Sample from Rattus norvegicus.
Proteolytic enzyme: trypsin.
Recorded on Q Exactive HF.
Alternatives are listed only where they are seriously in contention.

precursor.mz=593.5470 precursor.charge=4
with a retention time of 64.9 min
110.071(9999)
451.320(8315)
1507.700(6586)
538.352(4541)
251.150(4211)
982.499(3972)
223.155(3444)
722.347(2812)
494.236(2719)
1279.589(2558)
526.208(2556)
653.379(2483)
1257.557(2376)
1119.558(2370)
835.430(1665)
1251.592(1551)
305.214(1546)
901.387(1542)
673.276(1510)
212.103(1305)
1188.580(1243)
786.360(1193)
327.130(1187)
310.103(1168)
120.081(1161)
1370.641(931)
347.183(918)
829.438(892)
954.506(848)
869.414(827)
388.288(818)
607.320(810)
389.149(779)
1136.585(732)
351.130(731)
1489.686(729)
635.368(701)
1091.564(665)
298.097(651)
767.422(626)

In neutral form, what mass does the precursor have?
Subtract 1.00728 from the m/z and multiply the result by 4: 2370.159 Da.

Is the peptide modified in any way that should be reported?
Yes, record carbamidomethylation on C10 and a TMTpro tag on K17.

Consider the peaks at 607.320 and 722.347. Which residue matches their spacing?
Measured gap 115.027 versus residue mass 115.027: a match to aspartate (D).

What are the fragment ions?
[(110.071, "imm. H"), (120.081, "imm. F"), (212.103, "internal-PN"), (223.155, "a2"), (251.150, "b2"), (298.097, "internal-HC[+57.0215]"), (305.214, "cleaved tag"), (327.130, "internal-DPN"), (347.183, "b3-H2O"), (389.149, "internal-C[+57.0215]ID"), (451.320, "y1"), (494.236, "b4"), (526.208, "internal-HC[+57.0215]ID"), (538.352, "y2"), (607.320, "b5"), (635.368, "y3-H2O"), (653.379, "y3"), (722.347, "b6"), (767.422, "y4"), (835.430, "b7"), (954.506, "a8"), (982.499, "b8"), (1091.564, "a9"), (1119.558, "b9"), (1251.592, "a10"), (1279.589, "b10"), (1489.686, "b12-H2O"), (1507.700, "b12")]

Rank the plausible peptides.
1) HLNEIDLFHC[+57.0215]IDPNDSK[+304.2071] (prob. 0.99)

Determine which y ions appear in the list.
y1, y2, y3 and y4.

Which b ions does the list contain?
b2, b4, b5, b6, b7, b8, b9, b10 and b12.

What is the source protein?
Prostaglandin E synthase 3 (Ptges3, P83868), residues 49 to 65.

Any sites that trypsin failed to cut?
Count: 0.